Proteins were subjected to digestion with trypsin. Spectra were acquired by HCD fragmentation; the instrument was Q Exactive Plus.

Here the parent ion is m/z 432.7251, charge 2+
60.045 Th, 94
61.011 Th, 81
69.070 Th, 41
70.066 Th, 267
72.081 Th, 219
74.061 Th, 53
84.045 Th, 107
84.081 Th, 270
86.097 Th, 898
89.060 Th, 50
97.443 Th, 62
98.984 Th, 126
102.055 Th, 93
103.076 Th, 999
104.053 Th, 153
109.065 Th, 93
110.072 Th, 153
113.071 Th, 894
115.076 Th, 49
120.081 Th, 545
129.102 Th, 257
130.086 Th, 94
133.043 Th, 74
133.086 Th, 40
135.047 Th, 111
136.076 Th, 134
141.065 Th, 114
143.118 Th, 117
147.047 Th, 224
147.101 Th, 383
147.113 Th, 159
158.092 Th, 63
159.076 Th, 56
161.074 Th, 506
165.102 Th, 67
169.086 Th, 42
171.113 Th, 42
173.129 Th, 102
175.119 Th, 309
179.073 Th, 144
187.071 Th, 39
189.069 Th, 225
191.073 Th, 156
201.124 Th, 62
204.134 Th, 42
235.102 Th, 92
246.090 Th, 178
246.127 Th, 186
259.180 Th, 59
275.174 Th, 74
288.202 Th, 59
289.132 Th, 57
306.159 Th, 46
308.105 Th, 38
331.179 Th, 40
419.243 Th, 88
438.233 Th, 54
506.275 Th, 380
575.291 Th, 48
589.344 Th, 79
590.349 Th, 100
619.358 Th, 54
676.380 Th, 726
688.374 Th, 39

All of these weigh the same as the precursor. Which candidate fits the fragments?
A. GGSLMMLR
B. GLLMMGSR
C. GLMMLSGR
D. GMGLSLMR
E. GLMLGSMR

The answer is D.

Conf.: secure
Peak identities:
175.119  y1 +R
306.159  y2 +M
419.243  y3 +L
506.275  y4 +S
619.358  y5 +L
676.380  y6 +G
189.069  b2 +GM
246.090  b3 +G
158.092  y1-NH3
289.132  y2-NH3
161.074  a2
60.045  imm. S
86.097  imm. L/I
104.053  imm. M